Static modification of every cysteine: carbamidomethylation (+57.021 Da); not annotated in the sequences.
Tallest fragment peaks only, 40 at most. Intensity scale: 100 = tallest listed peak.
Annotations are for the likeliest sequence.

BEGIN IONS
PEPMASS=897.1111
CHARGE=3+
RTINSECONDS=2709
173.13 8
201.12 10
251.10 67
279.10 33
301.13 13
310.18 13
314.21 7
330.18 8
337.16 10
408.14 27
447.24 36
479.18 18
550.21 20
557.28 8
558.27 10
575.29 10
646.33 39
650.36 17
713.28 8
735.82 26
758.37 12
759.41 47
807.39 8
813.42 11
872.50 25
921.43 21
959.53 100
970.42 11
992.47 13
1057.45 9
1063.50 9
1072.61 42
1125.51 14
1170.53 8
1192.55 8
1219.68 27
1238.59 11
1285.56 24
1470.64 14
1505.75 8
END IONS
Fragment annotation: 310.18 is y2 +YK, 447.24 is y3 +H, 575.29 is y4 +Q, 646.33 is y5 +A, 759.41 is y6 +I, 872.50 is y7 +I, 959.53 is y8 +S, 1072.61 is y9 +I, 1219.68 is y10 +F, 279.10 is b2 +DY, 408.14 is b3 +E, 479.18 is b4 +A, 550.21 is b5 +A, 713.28 is b6 +Y, 970.42 is b8 +KE, 1057.45 is b9 +S, 1170.53 is b10 +L, 1285.56 is b11 +D, 1470.64 is b13 +NA, 735.82 is b13++, 557.28 is y4-H2O, 558.27 is y4-NH3, 251.10 is a2, 173.13 is internal-SL-CO, 201.12 is internal-SL, 301.13 is internal-HY, 314.21 is internal-ISI, 337.16 is internal-AQH
Proposed peptides: {"DYEAAYKESLDNAFISIIAQHYK": "99%"}
Modifications: none
Calculated monoisotopic mass: 2688.3071 Da
Residues the ladder does not order: D1-Y2, K7-E8, N12-A13, Y22-K23

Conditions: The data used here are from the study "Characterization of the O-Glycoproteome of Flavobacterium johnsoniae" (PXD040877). The analysed material came from Flavobacterium johnsoniae UW101. The sample: strain: UW101; extract: SDS-PAGE gel bands, trypsin digest. The digest was prepared with trypsin. Spectra were acquired on Orbitrap Fusion Lumos.